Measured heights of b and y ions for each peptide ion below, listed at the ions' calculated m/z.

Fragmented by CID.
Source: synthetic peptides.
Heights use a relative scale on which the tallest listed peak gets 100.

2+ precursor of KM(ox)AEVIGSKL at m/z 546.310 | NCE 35
259.17 5 y5²⁺
260.20 22 y2
276.14 8 b2
347.23 10 y3
404.25 50 y4
476.22 12 b4
482.26 5 y9²⁺
517.33 32 y5
575.29 27 b5
616.40 22 y6
688.37 80 b6
745.45 40 y7
816.48 55 y8
832.42 100 b8
960.52 10 b9
963.52 85 y9

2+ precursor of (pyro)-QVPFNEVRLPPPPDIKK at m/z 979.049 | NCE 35
388.29 17 y3
477.25 7 b8²⁺
533.79 2 b9²⁺
569.27 4 b5
582.31 2 b10²⁺
600.37 5 y5
630.40 9 y11²⁺
679.37 6 b12²⁺
694.92 2 y12²⁺
697.42 16 y6
698.31 14 b6
727.89 3 b13²⁺
751.94 2 y13²⁺
794.48 19 y7
797.38 2 b7
874.00 32 y15²⁺
891.53 58 y8
906.00 2 b16²⁺
953.48 50 b8
1004.61 8 y9
1066.57 100 b9
1160.71 10 y10
1163.62 30 b10
1259.78 7 y11
1260.67 17 b11
1357.73 6 b12
1388.83 2 y12
1569.81 90 b14
1682.89 26 b15
1810.98 9 b16

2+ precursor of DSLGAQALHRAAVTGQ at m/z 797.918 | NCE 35
305.15 8 y3
373.17 2 b4
404.21 7 y4
444.21 5 b5
475.25 3 y5
476.77 1 y9²⁺
525.28 11 b10²⁺
546.29 6 y6
560.80 22 b11²⁺
572.27 2 b6
576.32 4 y11²⁺
596.32 84 b12²⁺
611.84 4 y12²⁺
640.35 14 y13²⁺
643.30 9 b7
645.85 100 b13²⁺
696.37 27 b14²⁺
696.89 27 y14²⁺
702.39 41 y7
724.88 41 b15²⁺
740.40 58 y15²⁺
756.39 8 b8
839.45 53 y8
893.45 24 b9
952.53 27 y9
1023.57 30 y10
1049.55 18 b10
1120.59 14 b11
1151.63 10 y11
1191.62 25 b12
1222.67 2 y12
1279.69 4 y13
1290.69 20 b13
1448.76 2 b15

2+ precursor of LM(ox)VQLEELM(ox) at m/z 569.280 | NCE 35
166.05 18 y1
261.13 16 b2
279.14 28 y2
360.20 5 b3
408.18 36 y3
488.25 13 b4
537.22 100 y4
601.34 45 b5
650.31 14 y5
730.38 64 b6
778.37 7 y6
859.42 30 b7
877.43 7 y7
972.51 61 b8

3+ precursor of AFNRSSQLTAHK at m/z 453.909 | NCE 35
147.11 1 y1
219.11 8 b2
228.63 2 y4²⁺
284.17 4 y2
285.17 3 y5²⁺
332.16 2 b6²⁺
349.20 2 y6²⁺
355.21 6 y3
392.72 2 y7²⁺
396.19 7 b7²⁺
436.24 7 y8²⁺
489.26 3 b4
503.26 2 b9²⁺
514.29 4 y9²⁺
569.34 23 y5
571.31 100 y10²⁺
576.29 3 b5
607.31 6 b11²⁺
644.84 10 y11²⁺
663.32 5 b6
697.40 3 y6
791.38 10 b7
1076.55 1 b10

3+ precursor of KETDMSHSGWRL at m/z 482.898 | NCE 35
258.14 1 b2
288.20 1 y2
346.65 1 b6²⁺
378.20 21 y6²⁺
415.18 17 b7²⁺
421.72 8 y7²⁺
458.70 10 b8²⁺
474.22 17 b4
487.24 17 y8²⁺
531.30 24 y4
544.75 6 y9²⁺
595.27 32 y10²⁺
605.26 1 b5
618.34 51 y5
658.30 11 b11²⁺
659.80 100 y11²⁺
692.29 7 b6
755.39 4 y6
842.43 4 y7

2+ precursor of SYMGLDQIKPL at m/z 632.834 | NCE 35
229.15 68 y2
251.10 4 b2
357.25 26 y3
382.14 2 b3
439.16 2 b4
442.27 2 y8²⁺
470.33 6 y4
507.79 14 y9²⁺
518.76 3 b9²⁺
552.25 22 b5
567.29 40 b10²⁺
589.32 8 y10²⁺
598.39 5 y5
667.28 2 b6
713.42 10 y6
795.33 7 b7
826.50 4 y7
883.52 10 y8
908.42 53 b8
1014.57 6 y9
1036.51 100 b9

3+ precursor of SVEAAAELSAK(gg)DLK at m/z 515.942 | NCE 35
187.11 9 b2
260.20 4 y2
316.15 2 b3
375.22 2 y3
387.19 1 b4
388.22 2 y6²⁺
444.76 2 y7²⁺
458.22 2 b5
509.28 2 y8²⁺
544.80 3 y9²⁺
580.32 5 y10²⁺
615.84 16 y11²⁺
617.36 3 y4
643.81 3 b12²⁺
658.30 2 b7
680.36 100 y12²⁺
688.40 2 y5
775.43 2 y6

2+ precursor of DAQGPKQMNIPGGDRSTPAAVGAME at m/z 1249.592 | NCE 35
597.30 1 b6
708.33 2 y15²⁺
725.36 4 b7
745.35 7 y8
846.40 2 y9
856.40 3 b8
925.94 1 b18²⁺
951.45 2 y19²⁺
961.46 3 b19²⁺
970.44 4 b9
996.98 6 b20²⁺
1015.49 2 y20²⁺
1046.52 14 b21²⁺
1064.02 9 y21²⁺
1075.03 3 b22²⁺
1083.53 25 b10
1089.54 32 y11
1092.53 11 y22²⁺
1110.54 8 b23²⁺
1156.56 2 y23²⁺
1176.07 17 b24²⁺
1180.58 1 b11
1192.08 47 y24²⁺
1204.56 2 y12
1261.58 3 y13
1294.62 2 b13
1318.61 5 y14
1409.65 14 b14
1415.66 100 y15
1528.74 9 y16
1565.75 2 b15
1642.79 9 y17
1652.78 1 b16
1753.83 5 b17
1773.83 11 y18
1901.88 4 y19
1921.92 1 b19